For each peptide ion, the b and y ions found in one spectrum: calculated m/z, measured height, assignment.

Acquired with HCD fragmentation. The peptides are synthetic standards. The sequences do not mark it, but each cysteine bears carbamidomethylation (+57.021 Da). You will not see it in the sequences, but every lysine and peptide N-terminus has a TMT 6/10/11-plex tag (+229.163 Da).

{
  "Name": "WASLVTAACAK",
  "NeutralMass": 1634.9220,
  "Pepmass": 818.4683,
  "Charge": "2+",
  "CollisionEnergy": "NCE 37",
  "peak_list": {"375.212": [10, "y5++"],"376.276": [739, "y1"],"416.250": [989, "b1"],"447.313": [450, "y2"],"487.287": [699, "b2"],"574.319": [999, "b3"],"575.329": [160, "y9++"],"607.344": [609, "y3"],"678.381": [599, "y4"],"687.403": [939, "b4"],"749.418": [529, "y5"],"786.471": [829, "b5"],"850.465": [959, "y6"],"887.519": [410, "b6"],"949.534": [559, "y7"],"958.556": [270, "b7"],"1029.593": [300, "b8"],"1062.618": [210, "y8"],"1149.650": [400, "y9"],"1189.624": [120, "b9"],"1220.687": [440, "y10"],"1260.661": [70, "b10"]}
}

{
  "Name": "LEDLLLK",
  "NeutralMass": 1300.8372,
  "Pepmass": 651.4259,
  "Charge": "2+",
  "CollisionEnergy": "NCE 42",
  "peak_list": {"343.254": [260, "b1"],"376.276": [539, "y1"],"472.297": [200, "b2"],"489.360": [370, "y2"],"587.324": [999, "b3"],"602.444": [190, "y3"],"700.408": [390, "b4"],"715.528": [220, "y4"],"813.492": [320, "b5"],"830.555": [70, "y5"],"926.576": [100, "b6"],"959.597": [80, "y6"]}
}

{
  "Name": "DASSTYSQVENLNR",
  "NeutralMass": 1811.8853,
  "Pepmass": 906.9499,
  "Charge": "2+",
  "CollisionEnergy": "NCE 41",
  "peak_list": {"175.119": [819, "y1"],"289.162": [160, "y2"],"345.197": [999, "b1"],"402.246": [120, "y3"],"416.234": [360, "b2"],"503.266": [330, "b3"],"516.289": [490, "y4"],"590.298": [290, "b4"],"645.331": [130, "y5"],"691.346": [579, "b5"],"744.400": [100, "y6"],"854.409": [340, "b6"],"872.458": [80, "y7"],"941.441": [310, "b7"],"959.490": [160, "y8"],"1069.500": [260, "b8"],"1122.554": [110, "y9"],"1168.568": [60, "b9"],"1223.601": [70, "y10"],"1310.634": [70, "y11"],"1397.666": [70, "y12"],"1468.703": [220, "y13"]}
}

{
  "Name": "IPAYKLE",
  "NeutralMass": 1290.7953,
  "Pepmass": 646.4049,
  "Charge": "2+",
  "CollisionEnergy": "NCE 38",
  "peak_list": {"343.254": [999, "b1"],"440.307": [20, "b2"],"475.281": [60, "y6++"],"511.344": [40, "b3"],"516.336": [80, "b5++"],"572.878": [40, "b6++"],"618.402": [110, "y3"],"674.407": [30, "b4"],"781.466": [110, "y4"],"852.503": [60, "y5"],"949.556": [819, "y6"]}
}

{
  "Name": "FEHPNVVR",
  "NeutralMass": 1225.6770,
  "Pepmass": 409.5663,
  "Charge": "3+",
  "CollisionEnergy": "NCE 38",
  "peak_list": {"175.119": [290, "y1"],"274.187": [120, "y2"],"292.679": [110, "y5++"],"322.174": [50, "b3++"],"373.256": [220, "y3"],"377.239": [430, "b1"],"427.722": [50, "b5++"],"487.299": [649, "y4"],"506.281": [999, "b2"],"584.352": [420, "y5"],"643.340": [160, "b3"],"721.410": [10, "y6"],"850.453": [20, "y7"]}
}

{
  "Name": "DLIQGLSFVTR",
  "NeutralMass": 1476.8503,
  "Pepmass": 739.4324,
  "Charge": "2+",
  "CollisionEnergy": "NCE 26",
  "peak_list": {"175.119": [619, "y1"],"276.167": [80, "y2"],"345.197": [999, "b1"],"375.235": [120, "y3"],"458.281": [659, "b2"],"522.303": [90, "y4"],"571.365": [939, "b3"],"609.336": [190, "y5"],"699.424": [569, "b4"],"722.420": [130, "y6"],"756.445": [140, "b5"],"779.441": [569, "y7"],"869.529": [390, "b6"],"907.500": [959, "y8"],"956.561": [250, "b7"],"1020.584": [529, "y9"],"1133.668": [729, "y10"],"1202.698": [350, "b9"],"1303.746": [320, "b10"]}
}

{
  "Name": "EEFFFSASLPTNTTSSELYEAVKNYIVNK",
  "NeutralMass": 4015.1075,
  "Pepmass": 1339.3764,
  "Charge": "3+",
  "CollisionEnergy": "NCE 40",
  "peak_list": {"359.213": [539, "b1"],"376.276": [849, "y1"],"488.255": [999, "b2"],"490.319": [490, "y2"],"589.387": [320, "y3"],"635.324": [849, "b3"],"702.471": [190, "y4"],"753.974": [140, "y9++"],"782.392": [899, "b4"],"818.495": [130, "y10++"],"865.534": [130, "y5"],"900.027": [120, "y11++"],"929.461": [669, "b5"],"979.577": [290, "y6"],"1016.493": [440, "b6"],"1087.530": [569, "b7"],"1174.562": [839, "b8"],"1287.646": [200, "b9"]}
}